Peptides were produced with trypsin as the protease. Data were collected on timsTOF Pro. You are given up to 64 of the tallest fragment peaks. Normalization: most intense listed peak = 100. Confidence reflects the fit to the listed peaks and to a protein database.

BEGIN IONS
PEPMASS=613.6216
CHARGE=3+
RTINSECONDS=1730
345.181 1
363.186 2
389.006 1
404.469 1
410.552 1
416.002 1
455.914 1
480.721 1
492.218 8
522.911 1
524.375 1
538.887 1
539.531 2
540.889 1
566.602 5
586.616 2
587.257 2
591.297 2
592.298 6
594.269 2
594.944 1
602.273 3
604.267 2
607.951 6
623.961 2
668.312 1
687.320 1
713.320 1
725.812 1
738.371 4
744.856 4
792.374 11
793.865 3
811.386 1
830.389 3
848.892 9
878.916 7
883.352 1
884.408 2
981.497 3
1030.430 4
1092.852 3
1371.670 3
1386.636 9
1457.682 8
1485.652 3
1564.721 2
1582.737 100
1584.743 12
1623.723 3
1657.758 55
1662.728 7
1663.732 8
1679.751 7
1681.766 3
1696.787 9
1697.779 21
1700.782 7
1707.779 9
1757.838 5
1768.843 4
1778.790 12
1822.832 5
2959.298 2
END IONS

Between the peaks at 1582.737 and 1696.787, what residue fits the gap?
A residue mass of 114.043, that of asparagine (N), matches the observed gap of 114.050.

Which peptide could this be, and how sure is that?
{"AANPNNFEKDFVETDK": "very strong, 99%"}

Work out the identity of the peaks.
345.181 y3-H2O | 363.186 y3 | 591.297 y5 | 607.951 p-NH3^3 | 738.371 y6 | 848.892 y14^2 | 884.408 y15^2 | 981.497 y8 | 1371.670 y11 | 1564.721 y13-H2O | 1582.737 y13 | 1679.751 y14-NH3 | 1696.787 y14

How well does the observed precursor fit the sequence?
The theoretical m/z is 613.6234, which gives an error of -2.9 ppm.

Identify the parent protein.
Cytochrome c-type biogenesis protein CcsB (SAMN05444388_11031, A0A1M5SLW5), residues 648 to 663.

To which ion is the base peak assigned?
For m/z 1582.737, the assignment is y13: the last 13 residues (PNNFEKDFVETDK), charge 1+.